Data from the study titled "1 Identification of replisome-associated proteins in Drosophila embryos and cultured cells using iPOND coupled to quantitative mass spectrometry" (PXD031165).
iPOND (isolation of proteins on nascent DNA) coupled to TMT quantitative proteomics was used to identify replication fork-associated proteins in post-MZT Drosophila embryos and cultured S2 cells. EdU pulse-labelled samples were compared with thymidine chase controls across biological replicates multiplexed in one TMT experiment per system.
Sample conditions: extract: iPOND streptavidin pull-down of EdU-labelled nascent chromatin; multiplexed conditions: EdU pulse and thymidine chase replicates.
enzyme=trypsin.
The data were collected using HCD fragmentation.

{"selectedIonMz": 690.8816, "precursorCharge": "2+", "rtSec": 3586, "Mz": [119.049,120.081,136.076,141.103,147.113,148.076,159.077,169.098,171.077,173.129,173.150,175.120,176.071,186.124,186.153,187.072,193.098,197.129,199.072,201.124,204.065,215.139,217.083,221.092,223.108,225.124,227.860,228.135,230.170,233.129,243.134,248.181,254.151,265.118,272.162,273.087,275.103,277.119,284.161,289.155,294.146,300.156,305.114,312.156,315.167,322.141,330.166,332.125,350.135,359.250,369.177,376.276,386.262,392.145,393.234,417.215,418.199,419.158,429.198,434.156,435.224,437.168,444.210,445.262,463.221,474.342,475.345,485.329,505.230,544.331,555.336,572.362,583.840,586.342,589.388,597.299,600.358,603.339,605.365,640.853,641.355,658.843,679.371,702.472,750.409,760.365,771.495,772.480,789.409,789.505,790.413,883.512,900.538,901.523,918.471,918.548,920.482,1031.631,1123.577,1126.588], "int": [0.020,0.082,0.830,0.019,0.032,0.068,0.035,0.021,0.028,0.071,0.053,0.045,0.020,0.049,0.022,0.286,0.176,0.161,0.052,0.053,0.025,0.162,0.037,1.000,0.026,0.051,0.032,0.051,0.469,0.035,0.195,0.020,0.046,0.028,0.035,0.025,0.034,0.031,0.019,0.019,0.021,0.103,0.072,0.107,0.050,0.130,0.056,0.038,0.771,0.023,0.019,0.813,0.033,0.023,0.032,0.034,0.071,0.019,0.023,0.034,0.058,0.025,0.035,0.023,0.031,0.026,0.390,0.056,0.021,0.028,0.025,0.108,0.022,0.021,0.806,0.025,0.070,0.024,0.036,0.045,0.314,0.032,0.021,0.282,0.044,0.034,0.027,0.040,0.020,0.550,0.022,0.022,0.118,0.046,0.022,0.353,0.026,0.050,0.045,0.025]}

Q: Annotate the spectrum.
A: {"376.276": "y1 +K[+229.1629]", "475.345": "y2 +V", "589.388": "y3 +N", "702.472": "y4 +I", "789.505": "y5 +S", "918.548": "y6 +E", "1031.631": "y7 +I", "221.092": "b2 +YG", "350.135": "b3 +E", "463.221": "b4 +I", "359.250": "y1-NH3", "572.362": "y3-NH3", "771.495": "y5-H2O", "772.480": "y5-NH3", "900.538": "y6-H2O", "901.523": "y6-NH3", "332.125": "b3-H2O", "193.098": "a2", "322.141": "a3", "435.224": "a4", "159.077": "GE-CO internal", "173.129": "SI-CO internal", "187.072": "GE internal", "199.072": "ES-H2O internal", "201.124": "SI internal", "215.139": "EI-CO internal", "217.083": "ES internal", "225.124": "EI-H2O internal", "228.135": "IN internal", "243.134": "EI internal", "300.156": "GEI internal", "312.156": "IES-H2O internal", "315.167": "SIN internal", "330.166": "IES internal", "429.198": "GEIE internal", "444.210": "ESIN internal", "136.076": "immonium Y", "230.170": "tag ion"}

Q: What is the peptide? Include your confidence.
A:
1. YGEIESINVK[+229.1629] (99%)

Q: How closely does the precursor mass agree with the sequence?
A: From the calculated m/z, 690.8822, an error of -0.9 ppm follows.

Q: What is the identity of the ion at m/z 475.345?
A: m/z 475.345 represents y2, namely the last 2 residues (VK), charge 1+.

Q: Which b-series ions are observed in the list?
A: b2, b3 and b4.